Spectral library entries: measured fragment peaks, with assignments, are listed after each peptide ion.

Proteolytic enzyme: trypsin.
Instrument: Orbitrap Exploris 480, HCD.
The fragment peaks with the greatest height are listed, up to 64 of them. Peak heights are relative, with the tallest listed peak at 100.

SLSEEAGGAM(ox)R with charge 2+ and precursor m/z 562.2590
104.054/5 Imm-M
128.108/3
129.103/24
130.087/4
147.114/7
166.062/2
171.078/3
172.118/4
173.101/3
173.129/100 a2
175.121/8 y1
181.099/3
186.125/5
189.088/11 int SE-CO
199.073/4 int SE-H2O
199.109/2
201.124/37 b2
217.083/23 int SE
217.138/23
237.137/3
245.133/3
259.094/4 int EE
270.146/7 b3-H2O
288.158/8 b3
294.183/5
328.118/3 int SEE-H2O
346.126/12 int SEE
386.218/3 y4-CH4SO
399.193/5 b4-H2O
443.238/18 y5-CH4SO
450.215/7 y4
453.205/3
469.755/4
494.297/2
507.237/41 y5
512.241/4
514.275/26 y6-CH4SO
528.232/3 b5-H2O
529.793/3
548.269/3
552.796/4
553.283/9
553.766/3
578.274/47 y6
626.312/3
643.318/24 y7-CH4SO
689.310/3 y7-H2O
707.317/44 y7
733.429/2
764.345/4
772.363/11 y8-CH4SO
809.407/9
810.421/3
812.447/7
818.346/3 y8-H2O
836.364/17 y8
841.380/3
859.394/44 y9-CH4SO
879.376/17
886.412/5
905.387/6 y9-H2O
923.393/60 y9
937.511/5
992.459/4
Match probability: 0.99